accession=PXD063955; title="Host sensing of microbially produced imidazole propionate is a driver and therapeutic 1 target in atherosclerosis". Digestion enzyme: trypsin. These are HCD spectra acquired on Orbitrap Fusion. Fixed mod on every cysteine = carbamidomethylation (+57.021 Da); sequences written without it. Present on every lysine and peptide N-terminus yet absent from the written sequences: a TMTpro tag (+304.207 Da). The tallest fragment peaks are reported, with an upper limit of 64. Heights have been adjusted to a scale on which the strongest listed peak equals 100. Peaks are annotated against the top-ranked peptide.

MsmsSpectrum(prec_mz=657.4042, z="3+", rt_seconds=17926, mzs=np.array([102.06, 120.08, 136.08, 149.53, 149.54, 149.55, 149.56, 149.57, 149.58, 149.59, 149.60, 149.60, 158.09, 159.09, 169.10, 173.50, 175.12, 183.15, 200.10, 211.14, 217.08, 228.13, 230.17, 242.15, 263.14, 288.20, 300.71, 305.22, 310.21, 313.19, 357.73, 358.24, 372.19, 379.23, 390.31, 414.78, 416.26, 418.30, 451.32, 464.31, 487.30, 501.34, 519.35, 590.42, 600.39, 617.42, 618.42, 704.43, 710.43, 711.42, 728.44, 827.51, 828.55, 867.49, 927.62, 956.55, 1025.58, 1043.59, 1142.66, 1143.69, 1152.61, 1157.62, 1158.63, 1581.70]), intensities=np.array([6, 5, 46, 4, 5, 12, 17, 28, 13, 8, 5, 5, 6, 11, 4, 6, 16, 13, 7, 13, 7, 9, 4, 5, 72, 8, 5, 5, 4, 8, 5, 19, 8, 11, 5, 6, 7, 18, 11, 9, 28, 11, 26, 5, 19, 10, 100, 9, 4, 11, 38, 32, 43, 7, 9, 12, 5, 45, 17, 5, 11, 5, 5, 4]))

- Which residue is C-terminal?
  R, that is, arginine.

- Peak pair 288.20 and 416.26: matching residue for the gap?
  Gap 128.06: glutamine (Q), residue mass 128.06.

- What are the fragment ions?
  175.12 y1+ +R; 288.20 y2+ +L; 416.26 y3+ +Q; 487.30 y4+ +A; 600.39 y5+ +I; 728.44 y6+ +Q; 827.51 y7+ +V; 956.55 y8+ +E; 1043.59 y9+ +S; 1142.66 y10+ +V; 418.30 b1+ +I; 519.35 b2+ +T; 618.42 b3+ +V; 828.55 b5+ +PL; 927.62 b6+ +V; 1143.69 b8+ +SE; 158.09 y1-NH3+; 711.42 y6-NH3+; 1025.58 y9-H2O+; 501.34 b2-H2O+; 390.31 a1+; 590.42 a3+; 183.15 int PL-CO; 200.10 int AQ; 211.14 int PL; 217.08 int SE; 228.13 int VQ; 242.15 int QI; 310.21 int VPL; 313.19 int QIA; 102.06 immonium E; 305.22 cleaved tag

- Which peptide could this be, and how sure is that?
  ITVPLVSEVQIAQLR
ID confidence: 99%

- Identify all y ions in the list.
  y1, y2, y3, y4, y5, y6, y7, y8, y9 and y10.

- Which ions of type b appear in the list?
  b1, b2, b3, b5, b6 and b8.

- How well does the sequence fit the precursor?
  Error in ppm: +0.6 (calculated m/z 657.4038).

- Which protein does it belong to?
  Extended synaptotagmin-2 (Esyt2, Q3TZZ7), residues 289 to 303.